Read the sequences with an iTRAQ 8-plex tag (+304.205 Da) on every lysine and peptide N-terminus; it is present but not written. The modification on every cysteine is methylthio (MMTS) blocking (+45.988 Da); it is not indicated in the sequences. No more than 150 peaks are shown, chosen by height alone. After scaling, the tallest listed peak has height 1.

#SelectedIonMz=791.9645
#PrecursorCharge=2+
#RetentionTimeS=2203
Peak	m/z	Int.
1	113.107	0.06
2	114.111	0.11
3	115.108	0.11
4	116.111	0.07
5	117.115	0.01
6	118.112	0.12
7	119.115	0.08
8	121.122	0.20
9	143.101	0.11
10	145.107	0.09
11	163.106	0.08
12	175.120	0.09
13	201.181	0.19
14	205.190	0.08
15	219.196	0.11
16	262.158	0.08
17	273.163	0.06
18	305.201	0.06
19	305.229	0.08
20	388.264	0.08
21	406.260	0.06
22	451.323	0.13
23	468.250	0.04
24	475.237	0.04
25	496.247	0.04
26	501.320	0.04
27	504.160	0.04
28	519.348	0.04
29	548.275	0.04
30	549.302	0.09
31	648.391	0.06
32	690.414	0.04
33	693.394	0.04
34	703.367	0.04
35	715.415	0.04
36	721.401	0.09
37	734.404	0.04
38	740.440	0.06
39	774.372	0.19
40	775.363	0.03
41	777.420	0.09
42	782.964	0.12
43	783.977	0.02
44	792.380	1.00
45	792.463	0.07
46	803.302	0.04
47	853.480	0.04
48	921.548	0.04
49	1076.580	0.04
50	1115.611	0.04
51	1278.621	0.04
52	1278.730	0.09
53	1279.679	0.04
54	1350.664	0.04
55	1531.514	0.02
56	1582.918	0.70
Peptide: TIEELQNK
Probability correct: 90%
Formula: C55[13C]14H119N17[15N]2O22
Intensity explained: 24%
Bond coverage: 5 of 7
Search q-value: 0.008
Protein: Keratin, type I cytoskeletal 17 (KRT17, Q04695)
Protein positions: 137-144
Organism: Homo sapiens
Neutral mass: 1581.914 Da
Order not shown by the fragments: L5-N7
Peak assignments:
ion	m/z
reporter	113.107
reporter	114.111
reporter	115.108
reporter	116.111
reporter	117.115
reporter	118.112
reporter	119.115
reporter	121.122
b(1)+	406.260
y(1)+	451.323
b(2)+	519.348
b(3)+	648.391
b(4)+	777.420
precursor-H2O++	782.964
b(7)-NH3+	1115.611

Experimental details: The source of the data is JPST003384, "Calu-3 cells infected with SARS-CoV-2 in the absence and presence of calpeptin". Source species: Homo sapiens. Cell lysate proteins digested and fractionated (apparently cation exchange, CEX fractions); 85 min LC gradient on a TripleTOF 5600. Sample details: strain: Calu-3; material: cells. Proteins were digested with trypsin. Source instrument: TripleTOF 5600.